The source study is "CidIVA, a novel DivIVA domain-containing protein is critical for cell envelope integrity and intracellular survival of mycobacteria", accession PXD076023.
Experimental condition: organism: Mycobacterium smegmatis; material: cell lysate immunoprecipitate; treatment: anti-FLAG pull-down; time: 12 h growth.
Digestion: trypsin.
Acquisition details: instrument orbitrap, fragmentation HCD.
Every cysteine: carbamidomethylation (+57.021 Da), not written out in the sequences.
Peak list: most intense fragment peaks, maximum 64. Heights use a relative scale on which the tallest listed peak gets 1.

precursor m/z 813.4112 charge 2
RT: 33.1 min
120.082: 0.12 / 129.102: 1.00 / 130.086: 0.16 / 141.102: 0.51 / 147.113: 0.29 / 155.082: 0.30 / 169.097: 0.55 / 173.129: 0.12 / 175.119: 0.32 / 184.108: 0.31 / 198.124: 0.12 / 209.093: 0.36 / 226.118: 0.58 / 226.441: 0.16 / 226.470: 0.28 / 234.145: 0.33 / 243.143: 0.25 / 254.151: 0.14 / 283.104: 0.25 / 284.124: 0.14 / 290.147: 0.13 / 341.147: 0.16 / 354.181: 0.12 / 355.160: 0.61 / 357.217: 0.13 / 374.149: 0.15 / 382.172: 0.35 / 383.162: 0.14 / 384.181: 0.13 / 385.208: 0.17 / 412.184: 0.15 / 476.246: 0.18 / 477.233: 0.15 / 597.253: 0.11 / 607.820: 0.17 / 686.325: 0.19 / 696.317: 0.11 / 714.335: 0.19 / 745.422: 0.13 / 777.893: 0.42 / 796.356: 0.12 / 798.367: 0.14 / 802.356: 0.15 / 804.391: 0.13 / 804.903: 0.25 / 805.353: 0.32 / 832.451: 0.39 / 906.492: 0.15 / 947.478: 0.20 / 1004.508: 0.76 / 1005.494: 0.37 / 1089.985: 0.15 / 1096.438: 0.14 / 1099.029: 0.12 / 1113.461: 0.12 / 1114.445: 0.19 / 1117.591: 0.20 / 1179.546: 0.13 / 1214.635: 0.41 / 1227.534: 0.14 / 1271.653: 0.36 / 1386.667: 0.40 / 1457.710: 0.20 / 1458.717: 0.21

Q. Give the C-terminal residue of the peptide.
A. Arginine, written R.

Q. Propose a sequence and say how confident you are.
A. APADGPIGDSGLVVSDR, probability 99%

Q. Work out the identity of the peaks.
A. [(141.10, "a2"), (155.08, "int GP"), (169.10, "b2"), (175.12, "y1"), (284.12, "int PAD"), (290.15, "y2"), (341.15, "int PADG"), (355.16, "b4"), (412.18, "b5"), (476.25, "y4"), (607.82, "y12²⁺"), (745.42, "y7"), (777.89, "y16²⁺"), (804.39, "prec-H2O²⁺"), (804.90, "prec-NH3²⁺"), (832.45, "y8"), (947.48, "y9"), (1004.51, "y10"), (1117.59, "y11"), (1214.64, "y12"), (1271.65, "y13"), (1386.67, "y14"), (1457.71, "y15"), (1458.72, "y15 M+1")]

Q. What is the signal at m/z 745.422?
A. m/z 745.422 corresponds to y7, i.e. the last 7 residues (GLVVSDR), charge 1+.

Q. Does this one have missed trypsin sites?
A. The peptide contains none.

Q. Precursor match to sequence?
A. The calculated m/z is 813.4101, so the error is +1.3 ppm.